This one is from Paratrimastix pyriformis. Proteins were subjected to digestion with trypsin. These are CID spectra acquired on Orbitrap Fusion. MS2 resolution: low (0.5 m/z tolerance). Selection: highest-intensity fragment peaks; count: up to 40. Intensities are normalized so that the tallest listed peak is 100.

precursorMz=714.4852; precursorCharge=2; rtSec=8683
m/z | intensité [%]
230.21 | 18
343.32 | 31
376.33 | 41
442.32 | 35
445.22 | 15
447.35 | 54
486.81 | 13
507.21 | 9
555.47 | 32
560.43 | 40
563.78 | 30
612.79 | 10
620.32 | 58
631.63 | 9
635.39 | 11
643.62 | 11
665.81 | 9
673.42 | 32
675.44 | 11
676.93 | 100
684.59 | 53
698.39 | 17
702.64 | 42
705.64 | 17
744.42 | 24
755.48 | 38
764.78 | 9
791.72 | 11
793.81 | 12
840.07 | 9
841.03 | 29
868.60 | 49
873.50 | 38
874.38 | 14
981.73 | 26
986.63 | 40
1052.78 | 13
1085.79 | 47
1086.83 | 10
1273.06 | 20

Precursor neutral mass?
Applying (m/z − 1.00728) × 2 yields 1426.956 Da.

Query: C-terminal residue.
That is lysine (K).

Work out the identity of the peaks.
y1 376.33 | y2 447.35 | y3 560.43 | y4 673.42 | y5 744.42 | y6 873.50 | y7 986.63 | y8 1085.79 | b1 343.32 | b2 442.32 | b3 555.47 | b4 684.59 | b5 755.48 | b6 868.60 | b7 981.73 | b8 1052.78 | parent-H2O 2+ 705.64 | y6 M+1 874.38 | y8 M+1 1086.83

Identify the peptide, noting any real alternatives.
1. [+229.1629]-IVIEALLAK[+229.1629], high

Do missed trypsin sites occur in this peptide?
The peptide contains none.